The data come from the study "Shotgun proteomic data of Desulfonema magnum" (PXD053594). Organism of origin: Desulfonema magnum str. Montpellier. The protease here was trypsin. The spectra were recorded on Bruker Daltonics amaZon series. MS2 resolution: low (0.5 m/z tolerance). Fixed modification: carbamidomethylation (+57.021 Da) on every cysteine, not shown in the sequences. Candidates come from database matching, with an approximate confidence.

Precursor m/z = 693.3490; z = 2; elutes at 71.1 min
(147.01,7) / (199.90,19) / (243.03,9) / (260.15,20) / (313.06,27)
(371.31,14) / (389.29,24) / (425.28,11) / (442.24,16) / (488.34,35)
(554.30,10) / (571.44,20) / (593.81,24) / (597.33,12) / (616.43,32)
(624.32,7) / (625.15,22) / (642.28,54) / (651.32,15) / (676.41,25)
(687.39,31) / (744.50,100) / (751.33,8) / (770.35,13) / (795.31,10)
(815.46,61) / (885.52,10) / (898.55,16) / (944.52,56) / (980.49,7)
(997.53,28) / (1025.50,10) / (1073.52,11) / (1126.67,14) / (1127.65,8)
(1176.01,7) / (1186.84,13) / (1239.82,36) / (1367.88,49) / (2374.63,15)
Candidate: AQLEEAGAQVELK - 99%
Modified residues: none; Chemical formula: C59H100N16O22; Calculated mass: 1384.7198 Da; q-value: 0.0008; Taxon: Desulfonema magnum; Observed mass: 1384.683 Da
Marked peaks:
(147.01,7) y(1) / (199.90,19) b(2) / (243.03,9) y(2)-NH3 / (260.15,20) y(2) / (313.06,27) b(3)
(371.31,14) y(3)-H2O / (389.29,24) y(3) / (425.28,11) b(4)-NH3 / (442.24,16) b(4) / (488.34,35) y(4)
(554.30,10) b(5)-NH3 / (571.44,20) b(5) / (593.81,24) y(11) 2+ / (597.33,12) unknown / (616.43,32) y(5)
(624.32,7) b(6)-H2O / (625.15,22) b(6)-NH3 / (642.28,54) b(6) / (651.32,15) unknown / (676.41,25) unknown
(687.39,31) y(6) / (744.50,100) y(7) / (751.33,8) unknown / (770.35,13) b(8) / (795.31,10) unknown
(815.46,61) y(8) / (885.52,10) unknown / (898.55,16) b(9) / (944.52,56) y(9) / (980.49,7) b(10)-NH3
(997.53,28) b(10) / (1025.50,10) unknown / (1073.52,11) y(10) / (1126.67,14) b(11) / (1127.65,8) b(11) iso1
(1176.01,7) unknown / (1186.84,13) y(11) / (1239.82,36) b(12) / (1367.88,49) unknown / (2374.63,15) unknown